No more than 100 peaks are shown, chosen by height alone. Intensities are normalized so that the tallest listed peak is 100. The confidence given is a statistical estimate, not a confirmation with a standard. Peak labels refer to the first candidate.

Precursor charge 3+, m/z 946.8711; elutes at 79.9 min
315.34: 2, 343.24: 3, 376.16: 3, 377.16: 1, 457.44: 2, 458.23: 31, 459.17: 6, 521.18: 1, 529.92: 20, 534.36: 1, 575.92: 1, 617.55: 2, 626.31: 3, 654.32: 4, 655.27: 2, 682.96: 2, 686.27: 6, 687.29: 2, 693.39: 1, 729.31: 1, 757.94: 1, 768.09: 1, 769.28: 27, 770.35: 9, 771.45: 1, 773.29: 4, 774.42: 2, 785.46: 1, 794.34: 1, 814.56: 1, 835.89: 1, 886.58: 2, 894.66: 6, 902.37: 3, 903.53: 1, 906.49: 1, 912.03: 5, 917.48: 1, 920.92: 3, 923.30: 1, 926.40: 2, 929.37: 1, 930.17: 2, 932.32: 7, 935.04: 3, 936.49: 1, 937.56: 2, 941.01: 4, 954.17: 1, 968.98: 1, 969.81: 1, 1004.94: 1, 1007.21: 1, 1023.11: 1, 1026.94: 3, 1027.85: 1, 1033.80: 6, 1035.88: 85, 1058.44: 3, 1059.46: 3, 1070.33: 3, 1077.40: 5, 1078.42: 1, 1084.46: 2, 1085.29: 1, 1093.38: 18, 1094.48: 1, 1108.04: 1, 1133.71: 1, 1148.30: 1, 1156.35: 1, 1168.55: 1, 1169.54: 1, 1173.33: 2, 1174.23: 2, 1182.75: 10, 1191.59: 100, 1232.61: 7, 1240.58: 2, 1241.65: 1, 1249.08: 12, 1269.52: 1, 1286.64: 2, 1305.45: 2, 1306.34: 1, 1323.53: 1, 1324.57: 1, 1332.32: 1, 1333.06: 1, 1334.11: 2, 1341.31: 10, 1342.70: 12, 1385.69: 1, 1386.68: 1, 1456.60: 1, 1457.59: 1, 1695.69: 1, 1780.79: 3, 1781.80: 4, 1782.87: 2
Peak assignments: y20^2 (1191.59), y17^2 (1035.88), b2 (458.23), b5 (769.28), y7^2 (529.92), y18^2 (1093.38), y21^2 (1249.08), b20^2 (1182.75), b5+i (770.35), b21^2 (1232.61), b2+i (459.17), y4 (686.27), y5 (773.29), b15+i (1781.80), b4 (654.32), parent-18^3 (941.01), y1 (376.16), y7 (1058.44), b15 (1780.79), b1 (343.24), y6 (902.37), a4 (626.31), y14^2 (886.58), b11-18^2 (682.96), b4+i (655.27), y4+i (687.29), y5+i (774.42), y6+i (903.53), y1+i (377.16)
Hits:
- (tmt)-IDPVN(deam)GQITTIAVLDRESPNVK(tmt) - 98%
Modified residues: a TMT 6/10/11-plex tag on the N-terminus, deamidation on N5 and a TMT 6/10/11-plex tag on K22
Elemental formula: C119[13C]8H214N30[15N]2O40
Calculated mass: 2837.5904 Da
Explained intensity: 74%
Bond coverage: 11 of 21
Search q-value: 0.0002
From protein: Cadherin-2 (Cdh2, P15116)

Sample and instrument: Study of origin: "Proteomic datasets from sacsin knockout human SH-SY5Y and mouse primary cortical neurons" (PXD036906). In terms of species, the sample is from Mus musculus. The proteins underwent trypsin digestion. Fragmentation = CID. Fragment m/z values are accurate only to about 0.5.